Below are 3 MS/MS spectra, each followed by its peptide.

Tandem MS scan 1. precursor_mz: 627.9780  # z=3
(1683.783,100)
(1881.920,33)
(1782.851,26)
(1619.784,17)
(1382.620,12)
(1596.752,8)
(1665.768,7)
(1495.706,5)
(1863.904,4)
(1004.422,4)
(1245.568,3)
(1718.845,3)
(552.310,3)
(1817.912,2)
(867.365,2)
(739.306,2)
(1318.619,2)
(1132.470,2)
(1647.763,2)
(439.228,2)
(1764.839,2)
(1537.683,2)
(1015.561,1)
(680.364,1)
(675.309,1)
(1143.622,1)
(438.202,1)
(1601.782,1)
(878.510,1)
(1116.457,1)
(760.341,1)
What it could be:
#1 VVSTLHIQHQDWM[+15.9949]SGK 0.99
Formula: C82H128N24O25S | Monoisotopic mass: 1880.9203 Da | Intensity explained: 93%
Assigned peaks:
(1683.783,100) <y14>
(1881.920,33) <precursor>
(1782.851,26) <y15>
(1619.784,17) <y14-CH4SO>
(1382.620,12) <y11>
(1596.752,8) <y13>
(1665.768,7) <y14-H2O>
(1495.706,5) <y12>
(1863.904,4) <n/a>
(1004.422,4) <y8>
(1245.568,3) <y10>
(1718.845,3) <y15-CH4SO>
(552.310,3) <n/a>
(1817.912,2) <n/a>
(867.365,2) <y7>
(739.306,2) <y6>
(1318.619,2) <y11-CH4SO>
(1132.470,2) <y9>
(1647.763,2) <n/a>
(439.228,2) <STLH internal>
(1764.839,2) <y15-H2O>
(1537.683,2) <n/a>
(1015.561,1) <b9>
(680.364,1) <n/a>
(675.309,1) <y6-CH4SO>
(1143.622,1) <b10>
(438.202,1) <y4>
(1601.782,1) <n/a>
(878.510,1) <b8>
(1116.457,1) <n/a>
(760.341,1) <n/a>

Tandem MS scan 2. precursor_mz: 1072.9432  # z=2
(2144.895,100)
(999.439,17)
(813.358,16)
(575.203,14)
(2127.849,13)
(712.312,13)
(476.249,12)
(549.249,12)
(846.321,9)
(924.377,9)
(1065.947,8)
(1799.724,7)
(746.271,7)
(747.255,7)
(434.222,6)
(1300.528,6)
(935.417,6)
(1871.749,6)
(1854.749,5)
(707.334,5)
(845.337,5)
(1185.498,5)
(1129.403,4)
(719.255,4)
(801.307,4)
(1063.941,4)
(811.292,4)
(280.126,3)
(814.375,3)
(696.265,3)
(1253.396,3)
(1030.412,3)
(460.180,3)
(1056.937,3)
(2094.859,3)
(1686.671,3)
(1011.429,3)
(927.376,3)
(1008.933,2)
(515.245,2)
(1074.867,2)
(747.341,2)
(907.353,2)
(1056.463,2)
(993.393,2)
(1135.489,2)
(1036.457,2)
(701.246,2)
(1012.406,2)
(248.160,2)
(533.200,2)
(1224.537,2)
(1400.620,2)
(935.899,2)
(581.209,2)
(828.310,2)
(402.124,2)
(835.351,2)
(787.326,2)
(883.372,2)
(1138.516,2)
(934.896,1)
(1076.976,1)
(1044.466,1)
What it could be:
#1 [-17.0265]-QYANDNGVDGEWTYDDATK 0.99
Formula: C92H125N23O37 | Monoisotopic mass: 2143.8607 Da | Intensity explained: 31% | Source protein: Immunoglobulin G-binding protein G (spg, P06654)
Assigned peaks:
(2144.895,100) <n/a>
(999.439,17) <y8>
(813.358,16) <y7>
(575.203,14) <b5>
(2127.849,13) <n/a>
(712.312,13) <y6>
(476.249,12) <n/a>
(549.249,12) <y5>
(846.321,9) <n/a>
(924.377,9) <n/a>
(1065.947,8) <n/a>
(1799.724,7) <y16>
(746.271,7) <b7>
(747.255,7) <n/a>
(434.222,6) <y4>
(1300.528,6) <y11>
(935.417,6) <n/a>
(1871.749,6) <n/a>
(1854.749,5) <n/a>
(707.334,5) <n/a>
(845.337,5) <b8>
(1185.498,5) <y10>
(1129.403,4) <b11-NH3>
(719.255,4) <n/a>
(801.307,4) <n/a>
(1063.941,4) <n/a>
(811.292,4) <n/a>
(280.126,3) <n/a>
(814.375,3) <n/a>
(696.265,3) <n/a>
(1253.396,3) <n/a>
(1030.412,3) <n/a>
(460.180,3) <b4>
(1056.937,3) <n/a>
(2094.859,3) <n/a>
(1686.671,3) <n/a>
(1011.429,3) <n/a>
(927.376,3) <y17-NH3 2+>
(1008.933,2) <n/a>
(515.245,2) <n/a>
(1074.867,2) <n/a>
(747.341,2) <n/a>
(907.353,2) <n/a>
(1056.463,2) <n/a>
(993.393,2) <n/a>
(1135.489,2) <n/a>
(1036.457,2) <n/a>
(701.246,2) <n/a>
(1012.406,2) <n/a>
(248.160,2) <y2>
(533.200,2) <n/a>
(1224.537,2) <n/a>
(1400.620,2) <n/a>
(935.899,2) <n/a>
(581.209,2) <n/a>
(828.310,2) <b8-NH3>
(402.124,2) <n/a>
(835.351,2) <n/a>
(787.326,2) <n/a>
(883.372,2) <n/a>
(1138.516,2) <n/a>
(934.896,1) <n/a>
(1076.976,1) <n/a>
(1044.466,1) <n/a>

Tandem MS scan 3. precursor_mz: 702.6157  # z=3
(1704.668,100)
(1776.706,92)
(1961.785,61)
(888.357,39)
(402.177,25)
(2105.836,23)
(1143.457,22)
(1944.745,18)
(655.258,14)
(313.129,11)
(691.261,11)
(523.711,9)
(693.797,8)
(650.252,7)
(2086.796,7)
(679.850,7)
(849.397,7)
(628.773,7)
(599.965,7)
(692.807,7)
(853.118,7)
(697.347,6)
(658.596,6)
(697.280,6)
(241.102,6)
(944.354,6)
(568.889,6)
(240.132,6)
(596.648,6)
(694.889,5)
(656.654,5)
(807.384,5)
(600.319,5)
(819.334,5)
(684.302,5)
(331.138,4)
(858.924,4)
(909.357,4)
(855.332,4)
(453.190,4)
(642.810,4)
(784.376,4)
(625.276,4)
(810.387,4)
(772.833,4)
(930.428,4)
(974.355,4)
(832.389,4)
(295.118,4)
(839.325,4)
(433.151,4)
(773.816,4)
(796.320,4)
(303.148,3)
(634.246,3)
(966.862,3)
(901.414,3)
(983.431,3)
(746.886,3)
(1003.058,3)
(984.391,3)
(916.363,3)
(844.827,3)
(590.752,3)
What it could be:
#1 GSWAC[+57.0215]C[+57.0215]QLPHAVC[+57.0215]C[+57.0215]EDR 0.99
Formula: C84H128N28O28S4 | Monoisotopic mass: 2104.8336 Da | Intensity explained: 51% | Source protein: Progranulin (Grn, P23785)
Assigned peaks:
(1704.668,100) <y13>
(1776.706,92) <n/a>
(1961.785,61) <y15>
(888.357,39) <y14 2+>
(402.177,25) <b4>
(2105.836,23) <precursor>
(1143.457,22) <y9>
(1944.745,18) <y15-NH3>
(655.258,14) <n/a>
(313.129,11) <b3-H2O>
(691.261,11) <n/a>
(523.711,9) <y8 2+>
(693.797,8) <n/a>
(650.252,7) <n/a>
(2086.796,7) <n/a>
(679.850,7) <n/a>
(849.397,7) <n/a>
(628.773,7) <y10 2+>
(599.965,7) <n/a>
(692.807,7) <y11 2+>
(853.118,7) <n/a>
(697.347,6) <n/a>
(658.596,6) <n/a>
(697.280,6) <n/a>
(241.102,6) <n/a>
(944.354,6) <n/a>
(568.889,6) <n/a>
(240.132,6) <n/a>
(596.648,6) <n/a>
(694.889,5) <n/a>
(656.654,5) <n/a>
(807.384,5) <n/a>
(600.319,5) <n/a>
(819.334,5) <n/a>
(684.302,5) <b12 2+>
(331.138,4) <b3>
(858.924,4) <n/a>
(909.357,4) <y7>
(855.332,4) <n/a>
(453.190,4) <n/a>
(642.810,4) <n/a>
(784.376,4) <n/a>
(625.276,4) <n/a>
(810.387,4) <n/a>
(772.833,4) <y12 2+>
(930.428,4) <n/a>
(974.355,4) <n/a>
(832.389,4) <n/a>
(295.118,4) <n/a>
(839.325,4) <n/a>
(433.151,4) <n/a>
(773.816,4) <n/a>
(796.320,4) <n/a>
(303.148,3) <a3>
(634.246,3) <n/a>
(966.862,3) <n/a>
(901.414,3) <n/a>
(983.431,3) <n/a>
(746.886,3) <n/a>
(1003.058,3) <n/a>
(984.391,3) <n/a>
(916.363,3) <n/a>
(844.827,3) <n/a>
(590.752,3) <n/a>

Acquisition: The sample was sourced from Rattus norvegicus. The protease used was trypsin. The instrument in this experiment was timsTOF Pro. Multiply charged fragments may be listed at their singly charged m/z, since the data were charge-deconvoluted.